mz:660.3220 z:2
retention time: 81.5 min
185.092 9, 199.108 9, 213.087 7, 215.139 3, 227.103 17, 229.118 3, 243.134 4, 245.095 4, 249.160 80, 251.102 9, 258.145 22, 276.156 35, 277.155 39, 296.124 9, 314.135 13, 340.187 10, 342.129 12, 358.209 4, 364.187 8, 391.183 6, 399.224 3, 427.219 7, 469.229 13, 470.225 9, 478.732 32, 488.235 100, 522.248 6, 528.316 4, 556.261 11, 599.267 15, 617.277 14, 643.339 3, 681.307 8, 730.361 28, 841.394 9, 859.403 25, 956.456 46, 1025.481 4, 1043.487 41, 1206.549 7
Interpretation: LYSPELEPDEK
Reliability: near certain, 99%
Also possible: n/a
Theoretical neutral mass: 1318.6293 Da | Error: +0.1 ppm | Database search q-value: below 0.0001 | From protein: Lipoprotein, putative (CT0872, Q8KE20) | Position in protein: 178-188 | Precursor neutral mass: 1318.629 Da
Ion assignments: y2 = 276.16, y3 = 391.18, y4 = 488.24, y5 = 617.28, y6 = 730.36, y7 = 859.40, y8 = 956.46, y8^2 = 478.73, y9 = 1043.49, y9^2 = 522.25, y10 = 1206.55, b2 = 277.16, b3 = 364.19, y2-H2O = 258.15, y4-H2O = 470.23, y5-H2O = 599.27, y7-H2O = 841.39, y9-H2O = 1025.48, a2 = 249.16, internal SP = 185.09, internal PE-CO = 199.11, internal PD = 213.09, internal EL-CO = 215.14, internal PE = 227.10, internal EL = 243.13, internal YS = 251.10, internal SPE-H2O = 296.12, internal SPE = 314.14, internal PEL = 340.19, internal EPD = 342.13, internal SPEL = 427.22, internal PELE = 469.23, internal PELEPD = 681.31

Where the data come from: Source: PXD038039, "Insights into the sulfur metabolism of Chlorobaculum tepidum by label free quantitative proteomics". Organism: Chlorobaculum tepidum TLS. Proteins were digested with trypsin. Fragmentation method: HCD.